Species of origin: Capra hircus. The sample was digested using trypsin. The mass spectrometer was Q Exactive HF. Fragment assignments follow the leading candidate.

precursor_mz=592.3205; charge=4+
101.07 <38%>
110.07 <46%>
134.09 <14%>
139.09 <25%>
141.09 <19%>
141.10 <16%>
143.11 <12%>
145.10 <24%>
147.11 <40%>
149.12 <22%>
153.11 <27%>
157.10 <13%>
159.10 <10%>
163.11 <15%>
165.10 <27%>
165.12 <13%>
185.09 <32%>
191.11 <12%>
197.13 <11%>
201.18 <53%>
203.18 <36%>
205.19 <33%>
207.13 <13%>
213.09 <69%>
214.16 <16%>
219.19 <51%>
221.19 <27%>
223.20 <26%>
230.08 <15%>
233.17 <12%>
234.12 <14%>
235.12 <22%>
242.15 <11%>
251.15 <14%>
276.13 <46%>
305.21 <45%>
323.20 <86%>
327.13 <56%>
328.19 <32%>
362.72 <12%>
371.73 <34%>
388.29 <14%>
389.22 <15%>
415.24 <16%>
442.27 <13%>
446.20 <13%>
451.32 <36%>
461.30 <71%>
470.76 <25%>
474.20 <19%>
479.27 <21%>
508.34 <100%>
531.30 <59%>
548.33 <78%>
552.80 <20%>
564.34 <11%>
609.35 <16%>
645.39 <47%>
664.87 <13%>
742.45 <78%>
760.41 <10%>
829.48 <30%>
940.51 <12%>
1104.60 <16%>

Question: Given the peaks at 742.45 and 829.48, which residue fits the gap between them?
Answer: Peak-to-peak difference 87.03; matches serine (S), residue mass 87.03.

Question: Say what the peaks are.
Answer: 451.32: y1 +K(itraq8) | 508.34: y2 +G | 742.45: y4 +PH | 371.73: y4^2+ | 829.48: y5 +S | 415.24: y5^2+ | 479.27: y6^2+ +Q | 1104.60: y7 +F | 552.80: y7^2+ | 609.35: y8^2+ +L | 548.33: b2 +DK(itraq8) | 645.39: b3 +P | 323.20: b3^2+ | 760.41: b4 +D | 940.51: y6-NH3 | 470.76: y6-NH3^2+ | 664.87: y9-NH3^2+ | 531.30: b2-NH3 | 327.13: int PDN | 389.22: int FQL | 474.20: int PDNF | 101.07: imm. Q | 110.07: imm. H | 305.21: intact tag

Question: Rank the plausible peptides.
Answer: DK(itraq8)PDNFQLFQSPHGK(itraq8), very high, 99%

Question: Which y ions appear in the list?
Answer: y1, y2, y4, y5, y6, y7 and y8.

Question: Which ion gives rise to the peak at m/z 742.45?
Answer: You are looking at y4 at m/z 742.45, which corresponds to the last 4 residues (PHGK), charge 1+.

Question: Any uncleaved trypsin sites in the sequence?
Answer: Missed cleavages: none.